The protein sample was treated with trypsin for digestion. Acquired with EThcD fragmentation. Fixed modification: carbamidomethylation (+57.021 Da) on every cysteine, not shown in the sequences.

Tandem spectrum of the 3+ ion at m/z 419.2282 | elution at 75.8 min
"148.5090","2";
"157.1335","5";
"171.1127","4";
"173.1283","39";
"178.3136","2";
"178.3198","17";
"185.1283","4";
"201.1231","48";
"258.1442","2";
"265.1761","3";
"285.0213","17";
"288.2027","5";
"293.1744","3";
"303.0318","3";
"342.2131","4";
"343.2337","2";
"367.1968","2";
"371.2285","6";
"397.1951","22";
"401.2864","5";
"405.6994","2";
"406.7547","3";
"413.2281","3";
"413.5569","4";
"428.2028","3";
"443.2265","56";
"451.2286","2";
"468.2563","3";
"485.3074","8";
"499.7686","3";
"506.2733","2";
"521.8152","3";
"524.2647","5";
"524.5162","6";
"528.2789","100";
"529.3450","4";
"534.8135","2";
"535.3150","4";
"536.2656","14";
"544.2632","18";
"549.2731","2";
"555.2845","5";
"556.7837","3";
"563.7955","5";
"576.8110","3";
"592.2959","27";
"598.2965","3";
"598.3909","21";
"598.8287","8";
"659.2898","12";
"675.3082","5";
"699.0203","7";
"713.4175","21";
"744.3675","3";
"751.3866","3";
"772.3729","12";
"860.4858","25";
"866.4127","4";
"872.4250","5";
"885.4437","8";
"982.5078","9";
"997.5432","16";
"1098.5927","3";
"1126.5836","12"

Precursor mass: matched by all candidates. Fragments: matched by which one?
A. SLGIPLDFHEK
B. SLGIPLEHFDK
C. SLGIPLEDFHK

A; SLGIPLDFHEK. Matches (b, y, c and z ions) = 22 for A, 17 for B and 17 for C.

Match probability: 0.99
Explained peaks:
int(LG) 171.1127
a2 173.1283
b2 201.1231
b3 258.1442
a4 343.2337
b4 371.2285
z3 397.1951
y7 2+ 443.2265
c5 485.3074
y8 2+ 499.7686
y9 2+ 528.2789
z4 544.2632
b10 2+ 555.2845
c10 2+ 563.7955
z10 2+ 576.8110
c6 598.3909
z5 659.2898
y5 675.3082
c7 713.4175
z6 772.3729
c8 860.4858
y7 885.4437
z8 982.5078
c9 997.5432
c10 1126.5836